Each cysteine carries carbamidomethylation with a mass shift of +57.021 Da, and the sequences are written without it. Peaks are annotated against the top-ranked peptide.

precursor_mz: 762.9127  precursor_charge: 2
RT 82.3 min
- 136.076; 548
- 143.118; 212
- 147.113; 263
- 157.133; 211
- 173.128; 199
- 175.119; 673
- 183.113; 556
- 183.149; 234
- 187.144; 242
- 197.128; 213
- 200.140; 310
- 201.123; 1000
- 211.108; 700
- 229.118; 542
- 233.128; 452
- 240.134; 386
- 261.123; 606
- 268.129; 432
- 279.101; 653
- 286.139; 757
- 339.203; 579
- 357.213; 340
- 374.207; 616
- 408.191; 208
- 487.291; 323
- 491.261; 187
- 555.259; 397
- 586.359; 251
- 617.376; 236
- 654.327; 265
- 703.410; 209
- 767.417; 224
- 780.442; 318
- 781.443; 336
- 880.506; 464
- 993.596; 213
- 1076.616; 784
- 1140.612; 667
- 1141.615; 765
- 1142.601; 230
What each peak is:
201.123 a2
1076.616 y9-64
1141.615 y9 isotope
286.139 b3
211.108 b2-18
1140.612 y9
374.207 int PYI
136.076 Imm-Y
229.118 b2
268.129 b3-18
555.259 y4
487.291 int PYII
654.327 y5
147.113 y1
586.359 int PYIIV
767.417 y6
703.410 y6-64
408.191 y3
491.261 y4-64
Best match: Q(+0.98)VGVPYIIVFM(+15.99)NK (prob. 99%)
Modifications: deamidation on Q1 and oxidation on M11
Chemical formula: C72H113N15O19S
Theoretical neutral mass: 1523.8058 Da
Error: +3.3 ppm
Matched intensity: 54%
Bond coverage: 8 of 12
Precursor neutral mass: 1523.811 Da

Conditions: Protease: trypsin. Instrument | Q Exactive.